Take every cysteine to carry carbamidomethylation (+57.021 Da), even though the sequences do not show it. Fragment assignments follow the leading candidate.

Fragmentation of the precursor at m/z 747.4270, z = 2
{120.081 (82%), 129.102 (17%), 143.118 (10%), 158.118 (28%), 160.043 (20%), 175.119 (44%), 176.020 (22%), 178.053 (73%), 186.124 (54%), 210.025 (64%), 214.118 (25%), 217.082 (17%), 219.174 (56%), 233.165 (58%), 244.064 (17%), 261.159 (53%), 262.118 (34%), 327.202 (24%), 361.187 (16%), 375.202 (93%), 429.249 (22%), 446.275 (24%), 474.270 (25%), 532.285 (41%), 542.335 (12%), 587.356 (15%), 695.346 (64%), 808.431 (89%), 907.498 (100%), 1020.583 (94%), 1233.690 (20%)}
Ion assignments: immonium F at 120.081, y1 at 175.119, internal NV-CO at 186.124, internal NV at 214.118, a2 at 233.165, b2 at 261.159, internal FN at 262.118, internal NVL at 327.202, internal FNV at 361.187, b3 at 375.202, a4 at 446.275, b4 at 474.270, y5 at 532.285, b5 at 587.356, y6 at 695.346, y7 at 808.431, y8 at 907.498, y9 at 1020.583, y11 at 1233.690
Ranking:
  LFNVLVLYGNVSR (confidence 99%)
Chemical formula: C70H112N18O18
Intensity explained: 73%
Bond coverage: 8 of 12
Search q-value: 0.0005

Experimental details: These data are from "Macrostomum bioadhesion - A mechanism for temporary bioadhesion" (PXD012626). In terms of species, the sample is from Macrostomum lignano. Sample details: strain: DV1; material: adhesive footprints. Proteins were subjected to digestion with trypsin. The mass spectrometer used was Q Exactive, with HCD as the fragmentation method.